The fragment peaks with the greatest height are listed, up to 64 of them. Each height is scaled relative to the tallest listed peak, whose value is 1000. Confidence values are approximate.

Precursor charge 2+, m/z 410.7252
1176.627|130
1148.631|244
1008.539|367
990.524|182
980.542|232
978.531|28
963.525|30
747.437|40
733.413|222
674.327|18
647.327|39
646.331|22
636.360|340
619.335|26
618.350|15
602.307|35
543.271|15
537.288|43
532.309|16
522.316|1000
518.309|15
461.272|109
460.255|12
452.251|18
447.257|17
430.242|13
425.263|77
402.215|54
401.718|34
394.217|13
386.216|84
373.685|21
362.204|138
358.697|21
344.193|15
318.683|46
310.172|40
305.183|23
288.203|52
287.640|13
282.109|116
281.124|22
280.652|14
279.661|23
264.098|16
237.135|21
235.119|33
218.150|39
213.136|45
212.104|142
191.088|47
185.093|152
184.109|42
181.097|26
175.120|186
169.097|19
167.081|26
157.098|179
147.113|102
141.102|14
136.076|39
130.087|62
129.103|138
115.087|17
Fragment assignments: y1+ = 175.120, y2+ = 288.203, y3+ = 425.263, y4+ = 522.316, y5+ = 636.360, y5++ = 318.683, y6+ = 733.413, b2+ = 185.093, b6+ = 646.331, y5-NH3+ = 619.335, y5-NH3++ = 310.172, y6-NH3++ = 358.697, b2-H2O+ = 167.081, b3-H2O+ = 281.124, b3-NH3+ = 282.109, a2+ = 157.098, precursor-H2O++ = 401.718, precursor-NH3++ = 402.215, int. PN-CO = 184.109, int. PN = 212.104, int. PH = 235.119
Best candidate: SPNPHLR (0.99)
Calculated mass: 819.4351 Da; Taxon: Streptomyces rimosus; Neutral mass: 819.436 Da; Stretches of unproven order: none

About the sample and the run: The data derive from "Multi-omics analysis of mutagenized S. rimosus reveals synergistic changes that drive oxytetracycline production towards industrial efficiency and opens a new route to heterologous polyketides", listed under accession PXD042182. Species sampled: Streptomyces rimosus subsp. rimosus. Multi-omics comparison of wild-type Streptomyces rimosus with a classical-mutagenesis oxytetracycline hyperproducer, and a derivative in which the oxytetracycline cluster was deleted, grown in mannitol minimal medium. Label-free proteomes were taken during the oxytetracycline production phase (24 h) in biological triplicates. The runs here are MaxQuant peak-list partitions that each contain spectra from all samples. The sample: material: cells. The digestion used trypsin. Spectra were acquired on Q Exactive HF. Multiply charged fragments may be listed at their singly charged m/z, since the data were charge-deconvoluted.